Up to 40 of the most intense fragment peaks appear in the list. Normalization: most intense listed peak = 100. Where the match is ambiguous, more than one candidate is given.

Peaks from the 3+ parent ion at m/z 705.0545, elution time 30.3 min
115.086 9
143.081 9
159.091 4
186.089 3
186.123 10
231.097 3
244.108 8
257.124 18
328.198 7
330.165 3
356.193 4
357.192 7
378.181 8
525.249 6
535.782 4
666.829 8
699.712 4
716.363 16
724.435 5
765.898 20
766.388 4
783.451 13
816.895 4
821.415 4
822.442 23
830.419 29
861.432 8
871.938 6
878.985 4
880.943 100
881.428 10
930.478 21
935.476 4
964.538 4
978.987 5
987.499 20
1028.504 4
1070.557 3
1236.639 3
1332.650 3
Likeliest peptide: WGILPAGHRINDPAPVFPR
Confidence in the match: low, 60%
Lower-ranked matches: none found
Annotated peaks: 159.091 imm. W; 244.108 b2; 357.192 b3; 783.451 y7; 822.442 y15(2+); 878.985 y16(2+)

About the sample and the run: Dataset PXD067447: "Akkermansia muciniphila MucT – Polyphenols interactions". The sample under study is from Akkermansia muciniphila ATCC BAA-835. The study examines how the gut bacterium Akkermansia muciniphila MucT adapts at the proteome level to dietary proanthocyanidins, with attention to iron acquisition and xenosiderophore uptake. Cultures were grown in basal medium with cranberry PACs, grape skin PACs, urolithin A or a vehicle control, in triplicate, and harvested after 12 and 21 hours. Recorded for this sample: strain: MucT (ATCC BAA-835); material: cells; medium: basal medium; treatment: vehicle control; time: 21 h. Proteins were proteolysed with trypsin. The spectra come from Orbitrap Exploris 480, and fragmentation was by HCD.